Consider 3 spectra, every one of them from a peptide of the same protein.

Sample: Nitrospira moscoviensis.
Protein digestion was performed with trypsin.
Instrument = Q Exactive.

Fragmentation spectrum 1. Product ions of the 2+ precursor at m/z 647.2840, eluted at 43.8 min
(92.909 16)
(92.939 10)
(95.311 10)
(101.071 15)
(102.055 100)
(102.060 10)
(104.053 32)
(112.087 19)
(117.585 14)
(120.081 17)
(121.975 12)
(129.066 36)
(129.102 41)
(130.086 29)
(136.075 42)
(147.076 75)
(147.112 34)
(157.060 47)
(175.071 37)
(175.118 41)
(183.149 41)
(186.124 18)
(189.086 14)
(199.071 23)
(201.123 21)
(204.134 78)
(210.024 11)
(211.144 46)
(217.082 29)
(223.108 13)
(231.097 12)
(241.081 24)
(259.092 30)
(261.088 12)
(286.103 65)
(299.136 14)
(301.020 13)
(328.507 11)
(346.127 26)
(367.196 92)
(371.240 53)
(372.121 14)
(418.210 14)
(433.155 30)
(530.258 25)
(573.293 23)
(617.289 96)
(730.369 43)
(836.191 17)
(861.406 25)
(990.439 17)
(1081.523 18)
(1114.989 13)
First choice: SSEEMISYYGK
Reliability: 99%
Marked peaks: 147.112 = y1 | 204.134 = y2 | 367.196 = y3 | 530.258 = y4 | 617.289 = y5 | 730.369 = y6 | 861.406 = y7 | 175.071 = b2 | 433.155 = b4 | 129.102 = y1-H2O | 130.086 = y1-NH3 | 186.124 = y2-H2O | 157.060 = b2-H2O | 286.103 = b3-H2O | 147.076 = a2 | 189.086 = internal SE-CO | 199.071 = internal SE-H2O | 201.123 = internal IS | 217.082 = internal SE | 231.097 = internal EE-CO | 241.081 = internal EE-H2O | 259.092 = internal EE | 261.088 = internal EM | 102.055 = E immonium | 104.053 = M immonium | 136.075 = Y immonium

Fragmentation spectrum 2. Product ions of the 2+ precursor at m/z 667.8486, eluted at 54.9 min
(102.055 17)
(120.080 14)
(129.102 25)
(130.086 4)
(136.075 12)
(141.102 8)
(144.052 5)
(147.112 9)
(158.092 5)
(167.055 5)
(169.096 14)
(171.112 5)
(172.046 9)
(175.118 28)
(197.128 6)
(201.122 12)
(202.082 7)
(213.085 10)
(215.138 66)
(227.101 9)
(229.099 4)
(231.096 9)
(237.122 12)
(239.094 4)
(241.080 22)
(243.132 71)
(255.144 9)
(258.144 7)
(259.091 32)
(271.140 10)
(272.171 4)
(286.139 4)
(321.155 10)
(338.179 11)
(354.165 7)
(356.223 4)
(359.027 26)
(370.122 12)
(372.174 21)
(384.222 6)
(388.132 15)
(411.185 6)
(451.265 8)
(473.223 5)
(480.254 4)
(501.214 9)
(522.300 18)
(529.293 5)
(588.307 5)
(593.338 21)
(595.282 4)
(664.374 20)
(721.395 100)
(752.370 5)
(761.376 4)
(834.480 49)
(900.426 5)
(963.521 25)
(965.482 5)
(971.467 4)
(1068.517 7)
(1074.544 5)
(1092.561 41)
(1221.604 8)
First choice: IEEELGAAAIYR
Reliability: 99%
Marked peaks: 175.118 = y1 | 338.179 = y2 | 451.265 = y3 | 522.300 = y4 | 593.338 = y5 | 664.374 = y6 | 721.395 = y7 | 834.480 = y8 | 963.521 = y9 | 1092.561 = y10 | 1221.604 = y11 | 243.132 = b2 | 372.174 = b3 | 501.214 = b4 | 158.092 = y1-NH3 | 321.155 = y2-NH3 | 1074.544 = y10-H2O | 354.165 = b3-H2O | 215.138 = a2 | 473.223 = a4 | 171.112 = internal LG | 231.096 = internal EE-CO | 241.080 = internal EE-H2O | 259.091 = internal EE | 271.140 = internal GAAA | 370.122 = internal EEE-H2O | 388.132 = internal EEE | 102.055 = E immonium | 136.075 = Y immonium

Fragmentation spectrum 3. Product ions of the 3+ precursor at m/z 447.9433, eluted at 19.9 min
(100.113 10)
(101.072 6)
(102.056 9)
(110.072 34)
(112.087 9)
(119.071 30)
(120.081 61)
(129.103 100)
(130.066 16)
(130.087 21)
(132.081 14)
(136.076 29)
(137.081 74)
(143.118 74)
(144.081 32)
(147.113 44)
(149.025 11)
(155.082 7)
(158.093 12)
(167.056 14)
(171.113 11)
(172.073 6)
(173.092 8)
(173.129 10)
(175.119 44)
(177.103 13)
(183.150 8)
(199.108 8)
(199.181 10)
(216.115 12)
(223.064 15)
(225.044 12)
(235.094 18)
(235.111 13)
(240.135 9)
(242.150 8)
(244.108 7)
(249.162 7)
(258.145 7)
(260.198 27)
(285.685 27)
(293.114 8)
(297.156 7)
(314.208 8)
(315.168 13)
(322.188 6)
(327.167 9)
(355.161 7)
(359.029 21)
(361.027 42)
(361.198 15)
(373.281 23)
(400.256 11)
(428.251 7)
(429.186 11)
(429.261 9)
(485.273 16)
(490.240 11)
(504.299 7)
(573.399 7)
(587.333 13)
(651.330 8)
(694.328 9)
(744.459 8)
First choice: GIKEGIGNSILIK
Reliability: 99%
Marked peaks: 147.113 = y1 | 260.198 = y2 | 373.281 = y3 | 573.399 = y5 | 744.459 = y7 | 171.113 = b2 | 428.251 = b4 | 485.273 = b5 | 129.103 = y1-H2O | 130.087 = y1-NH3 | 143.118 = a2 | 400.256 = a4 | 297.156 = internal KEG-H2O | 314.208 = internal SIL | 315.168 = internal KEG | 102.056 = E immonium

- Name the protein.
  Enolase (eno, A0A0K2GFS9).

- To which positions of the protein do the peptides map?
  SSEEMISYYGK (265-275), GIKEGIGNSILIK (326-338), IEEELGAAAIYR (408-419).

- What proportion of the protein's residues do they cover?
  36 of 428 residues covered (8%).